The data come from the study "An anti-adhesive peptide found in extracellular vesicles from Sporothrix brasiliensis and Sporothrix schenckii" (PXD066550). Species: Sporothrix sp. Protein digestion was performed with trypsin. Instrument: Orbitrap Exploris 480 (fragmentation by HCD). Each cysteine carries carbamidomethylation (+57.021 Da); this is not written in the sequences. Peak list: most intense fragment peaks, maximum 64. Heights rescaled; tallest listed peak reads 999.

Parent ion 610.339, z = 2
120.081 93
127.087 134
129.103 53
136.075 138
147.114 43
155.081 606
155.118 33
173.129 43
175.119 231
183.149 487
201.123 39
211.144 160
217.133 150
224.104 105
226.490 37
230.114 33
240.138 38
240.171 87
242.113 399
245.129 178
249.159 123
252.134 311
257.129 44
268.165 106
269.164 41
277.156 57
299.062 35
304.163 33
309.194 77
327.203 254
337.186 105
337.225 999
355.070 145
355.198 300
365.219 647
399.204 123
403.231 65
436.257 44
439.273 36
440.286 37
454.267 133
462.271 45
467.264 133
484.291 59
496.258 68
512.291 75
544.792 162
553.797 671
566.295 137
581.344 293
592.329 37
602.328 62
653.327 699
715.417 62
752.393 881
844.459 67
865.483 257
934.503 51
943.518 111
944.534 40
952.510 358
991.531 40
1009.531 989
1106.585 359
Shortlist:
1. IPGSIVSYVER | confident
Modifications: none; Elemental formula: C55H90N14O17; Calculated monoisotopic mass: 1218.6608 Da; Cleavages seen: 10 of 10; Precursor neutral mass: 1218.663 Da
Marked peaks:
- y9, 1009.531
- y6, 752.393
- y5, 653.327
- y10++, 553.797
- internal-PG, 155.081
- a2, 183.149
- internal-PGS, 242.113
- y10, 1106.585
- y8, 952.510
- b4, 355.198
- y7, 865.483
- a4, 327.203
- y1, 175.119
- y10-H2O++, 544.792
- b2, 211.144
- immonium Y, 136.075
- y4, 566.295
- internal-PG-CO, 127.087
- internal-PGSIV, 454.267
- b3, 268.165
- internal-PGS-H2O, 224.104
- b4-H2O, 337.186
- a3, 240.171
- y3, 403.231
- y8-H2O, 934.503
- internal-SI-CO, 173.129
- internal-SI, 201.123
- y2, 304.163